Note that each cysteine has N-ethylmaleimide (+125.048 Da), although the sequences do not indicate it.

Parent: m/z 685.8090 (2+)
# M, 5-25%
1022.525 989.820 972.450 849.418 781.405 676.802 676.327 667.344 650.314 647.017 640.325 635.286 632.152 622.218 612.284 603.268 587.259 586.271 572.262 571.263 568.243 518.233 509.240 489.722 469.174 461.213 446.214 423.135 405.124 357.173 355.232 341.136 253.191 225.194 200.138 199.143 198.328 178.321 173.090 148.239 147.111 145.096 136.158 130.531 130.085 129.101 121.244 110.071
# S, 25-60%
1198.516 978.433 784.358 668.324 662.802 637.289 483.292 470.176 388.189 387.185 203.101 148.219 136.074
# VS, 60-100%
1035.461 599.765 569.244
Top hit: TAYGGHFGREEF
Probability correct: 99%
Runners-up: nothing close
Theoretical neutral mass: 1369.6051 Da
Mass error: -1.2 ppm
Backbone bonds with an ion: 8 of 11
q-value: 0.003
Observed mass: 1369.603 Da
Peptide ends: one end was not made by the enzyme
Order not shown by the fragments: G8-E11
Identified fragments:
110.071: H immonium
136.074: Y immonium
145.096: a2
173.090: b2
461.213: y7++
489.722: y8++
518.233: y9++
569.244: b6-H2O
587.259: b6
599.765: y10++
603.268: b11++
635.286: y11++
637.289: y5
676.802: p-H2O++
784.358: y6
978.433: y8
1035.461: y9
1198.516: y10

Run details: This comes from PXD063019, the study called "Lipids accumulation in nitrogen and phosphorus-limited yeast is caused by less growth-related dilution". The study covers Yarrowia lipolytica and Rhodotorula toruloides. Sample conditions: strain: IFO0880; material: cells; method: label-free data-dependent acquisition, Orbitrap Fusion Lumos. Digestion was done with trypsin. MS2 fragmentation method: HCD.